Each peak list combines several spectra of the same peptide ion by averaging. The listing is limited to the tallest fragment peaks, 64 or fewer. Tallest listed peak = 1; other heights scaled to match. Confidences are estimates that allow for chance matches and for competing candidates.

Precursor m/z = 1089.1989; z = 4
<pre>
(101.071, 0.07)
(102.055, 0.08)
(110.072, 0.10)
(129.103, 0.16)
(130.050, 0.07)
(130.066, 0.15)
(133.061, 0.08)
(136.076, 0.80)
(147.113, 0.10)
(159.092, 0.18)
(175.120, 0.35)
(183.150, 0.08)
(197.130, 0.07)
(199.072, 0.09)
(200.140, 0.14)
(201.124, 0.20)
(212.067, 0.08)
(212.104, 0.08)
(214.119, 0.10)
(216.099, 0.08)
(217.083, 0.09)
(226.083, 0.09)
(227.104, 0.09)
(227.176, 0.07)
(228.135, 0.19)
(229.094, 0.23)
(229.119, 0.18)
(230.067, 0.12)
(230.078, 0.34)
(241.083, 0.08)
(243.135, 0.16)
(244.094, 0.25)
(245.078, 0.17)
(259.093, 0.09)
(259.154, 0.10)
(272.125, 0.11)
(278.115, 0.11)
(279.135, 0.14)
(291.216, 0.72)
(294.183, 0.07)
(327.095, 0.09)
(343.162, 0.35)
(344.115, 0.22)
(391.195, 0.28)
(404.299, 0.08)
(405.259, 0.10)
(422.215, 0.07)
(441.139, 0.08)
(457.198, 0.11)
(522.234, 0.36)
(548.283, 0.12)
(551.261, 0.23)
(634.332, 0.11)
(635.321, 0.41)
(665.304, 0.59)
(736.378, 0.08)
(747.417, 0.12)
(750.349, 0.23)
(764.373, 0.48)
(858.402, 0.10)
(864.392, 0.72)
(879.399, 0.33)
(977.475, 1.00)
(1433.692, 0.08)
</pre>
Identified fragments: 175.120 = y1 +R | 391.195 = y3 +SE | 522.234 = y4 +M | 635.321 = y5 +I | 750.349 = y6 +D | 864.392 = y7 +N | 977.475 = y8 +L | 1433.692 = y12 | 259.154 = b1 +(+144.10)-N | 422.215 = b2 +Y | 551.261 = b3 +E | 665.304 = b4 +N | 764.373 = b5 +V | 879.399 = b6 +D | 736.378 = a5 | 199.072 = int SE-H2O | 200.140 = int LN-CO | 201.124 = int DI-CO | 214.119 = int NV | 216.099 = int EN-CO | 217.083 = int SE | 226.083 = int EN-H2O | 227.176 = int II | 228.135 = int LN | 229.094 = int NN | 229.119 = int DI | 230.078 = int DN | 244.094 = int EN | 278.115 = int NY | 343.162 = int ENV | 102.055 = immonium E | 136.076 = immonium Y
Candidate peptides: {"(+144.10)-NYENVDNNDNNDNNDNYDNNDNYDDIILNDIMSER": "90%"}
Mods: an iTRAQ 4-plex tag on the N-terminus | Chemical formula: C172[13C]3H257N52[15N]O76S | Monoisotopic mass: 4352.7666 Da | Explained intensity: 68% | Bond coverage: 14 of 34

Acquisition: Sample organism: Plasmodium falciparum. The peptide ions were fragmented by HCD.